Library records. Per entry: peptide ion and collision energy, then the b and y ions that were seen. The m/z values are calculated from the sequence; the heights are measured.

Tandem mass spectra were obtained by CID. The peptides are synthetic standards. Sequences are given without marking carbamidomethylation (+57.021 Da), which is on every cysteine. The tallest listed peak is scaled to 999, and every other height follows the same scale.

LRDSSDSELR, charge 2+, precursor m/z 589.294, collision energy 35
1064.497 = 1 (y9); 1003.469 = 141 (b9); 908.396 = 324 (y8); 890.385 = 982 (b8); 793.369 = 220 (y7)
761.342 = 58 (b7); 706.337 = 46 (y6); 674.310 = 999 (b6); 619.305 = 30 (y5); 559.283 = 44 (b5)
532.752 = 29 (y9 2+); 504.278 = 876 (y4); 502.238 = 11 (b9 2+); 472.251 = 21 (b4); 445.696 = 7 (b8 2+)
417.246 = 14 (y3); 397.188 = 2 (y7 2+); 385.219 = 110 (b3); 381.175 = 3 (b7 2+); 353.672 = 5 (y6 2+)
337.659 = 5 (b6 2+); 310.156 = 1 (y5 2+); 288.203 = 877 (y2); 280.145 = 2 (b5 2+); 270.192 = 71 (b2)
175.119 = 69 (y1)

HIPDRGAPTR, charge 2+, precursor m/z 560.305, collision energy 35
982.543 = 55 (y9); 945.490 = 143 (b9); 869.459 = 365 (y8); 844.442 = 29 (b8); 772.406 = 74 (y7)
747.390 = 370 (b7); 676.353 = 90 (b6); 657.379 = 485 (y6); 619.331 = 143 (b5); 501.278 = 382 (y5)
491.775 = 300 (y9 2+); 473.249 = 96 (b9 2+); 463.230 = 297 (b4); 444.257 = 144 (y4); 435.233 = 999 (y8 2+)
422.725 = 46 (b8 2+); 386.707 = 36 (y7 2+); 374.198 = 60 (b7 2+); 373.219 = 348 (y3); 348.203 = 63 (b3)
338.680 = 65 (b6 2+); 329.193 = 284 (y6 2+); 276.167 = 124 (y2); 251.150 = 616 (b2); 251.143 = 616 (y5 2+)
175.119 = 150 (y1)

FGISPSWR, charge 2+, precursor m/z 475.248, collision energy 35
802.421 = 62 (y7); 775.377 = 20 (b7); 745.399 = 100 (y6); 632.315 = 549 (y5); 589.298 = 22 (b6)
545.283 = 999 (y4); 502.266 = 20 (b5); 448.230 = 32 (y3); 405.213 = 348 (b4); 401.714 = 18 (y7 2+)
373.203 = 86 (y6 2+); 361.198 = 43 (y2); 318.181 = 101 (b3); 316.661 = 7 (y5 2+); 273.145 = 88 (y4 2+)
205.097 = 72 (b2); 175.119 = 36 (y1)

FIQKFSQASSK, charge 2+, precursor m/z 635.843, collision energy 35
1124.573 = 52 (b10); 1123.611 = 3 (y10); 1037.542 = 60 (b9); 1010.527 = 350 (y9); 950.509 = 81 (b8)
882.468 = 639 (y8); 879.472 = 39 (b7); 754.373 = 999 (y7); 751.414 = 58 (b6); 664.382 = 148 (b5)
607.305 = 451 (y6); 562.790 = 168 (b10 2+); 562.309 = 168 (y10 2+); 520.273 = 78 (y5); 519.274 = 7 (b9 2+)
517.313 = 76 (b4); 505.767 = 224 (y9 2+); 441.738 = 21 (y8 2+); 392.214 = 100 (y4); 389.218 = 215 (b3)
377.690 = 1 (y7 2+); 376.211 = 1 (b6 2+); 332.694 = 1 (b5 2+); 321.177 = 105 (y3); 304.156 = 8 (y6 2+)
261.160 = 135 (b2); 260.640 = 2 (y5 2+); 234.145 = 77 (y2)

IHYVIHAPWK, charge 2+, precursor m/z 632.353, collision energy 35
1150.616 = 5 (y9); 1117.594 = 39 (b9); 1013.557 = 999 (y8); 931.515 = 12 (b8); 850.493 = 320 (y7)
834.462 = 221 (b7); 763.425 = 160 (b6); 751.425 = 218 (y6); 638.341 = 53 (y5); 626.366 = 50 (b5)
575.811 = 516 (y9 2+); 559.301 = 36 (b9 2+); 513.282 = 140 (b4); 507.282 = 29 (y8 2+); 501.282 = 220 (y4)
466.261 = 7 (b8 2+); 430.245 = 235 (y3); 425.750 = 1 (y7 2+); 417.735 = 5 (b7 2+); 414.214 = 285 (b3)
382.216 = 12 (b6 2+); 376.216 = 3 (y6 2+); 333.192 = 28 (y2); 251.150 = 401 (b2)